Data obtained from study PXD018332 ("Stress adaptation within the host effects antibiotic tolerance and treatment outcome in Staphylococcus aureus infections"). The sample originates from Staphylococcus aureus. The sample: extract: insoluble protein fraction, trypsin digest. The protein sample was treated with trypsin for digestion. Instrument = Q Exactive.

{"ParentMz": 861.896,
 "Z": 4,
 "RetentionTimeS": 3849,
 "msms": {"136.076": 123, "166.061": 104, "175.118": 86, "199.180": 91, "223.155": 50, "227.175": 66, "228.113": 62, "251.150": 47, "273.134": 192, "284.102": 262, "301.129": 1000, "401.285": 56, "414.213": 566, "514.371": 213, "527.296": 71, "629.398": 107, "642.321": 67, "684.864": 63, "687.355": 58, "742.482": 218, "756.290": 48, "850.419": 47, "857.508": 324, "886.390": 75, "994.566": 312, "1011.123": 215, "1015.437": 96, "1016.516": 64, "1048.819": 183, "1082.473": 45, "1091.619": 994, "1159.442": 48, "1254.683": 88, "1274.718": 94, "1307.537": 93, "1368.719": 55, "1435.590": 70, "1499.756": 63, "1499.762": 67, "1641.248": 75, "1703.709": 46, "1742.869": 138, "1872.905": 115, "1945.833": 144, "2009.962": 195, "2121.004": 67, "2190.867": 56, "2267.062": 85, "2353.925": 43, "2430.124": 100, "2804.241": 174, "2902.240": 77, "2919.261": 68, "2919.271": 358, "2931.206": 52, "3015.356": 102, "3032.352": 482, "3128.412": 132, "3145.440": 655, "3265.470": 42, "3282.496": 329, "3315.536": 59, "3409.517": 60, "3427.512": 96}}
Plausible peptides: {"YHLLDEDEYEQHMNQMNYPHDIDIILR": "99%"}
Formula: C151H222N40O49S2 | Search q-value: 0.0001 | Protein's organism: Staphylococcus aureus | Neutral mass: 3443.555 Da
Peak labels: 175.118 (y1+), 401.285 (y3+), 514.371 (y4+), 629.398 (y5+), 742.482 (y6+), 857.508 (y7+), 994.566 (y8+), 1091.619 (y9+), 1254.683 (y10+), 1368.719 (y11+), 684.864 (y11++), 1499.762 (y12+), 1872.905 (y15+), 2009.962 (y16+), 2267.062 (y18+), 2430.124 (y19+), 1011.123 (y24+++), 1048.819 (y25+++), 1641.248 (y26++), 301.129 (b2+), 414.213 (b3+), 527.296 (b4+), 642.321 (b5+), 886.390 (b7+), 1015.437 (b8+), 1307.537 (b10+), 1435.590 (b11+), 1703.709 (b13+), 2190.867 (b17+), 2353.925 (b18+), 2931.206 (b23+), 2121.004 (y17-NH3+), 273.134 (a2+), 199.180 (int(LL-CO)), 223.155 (int(HL-CO)), 227.175 (int(LL)), 251.150 (int(HL)), 136.076 (imm. Y)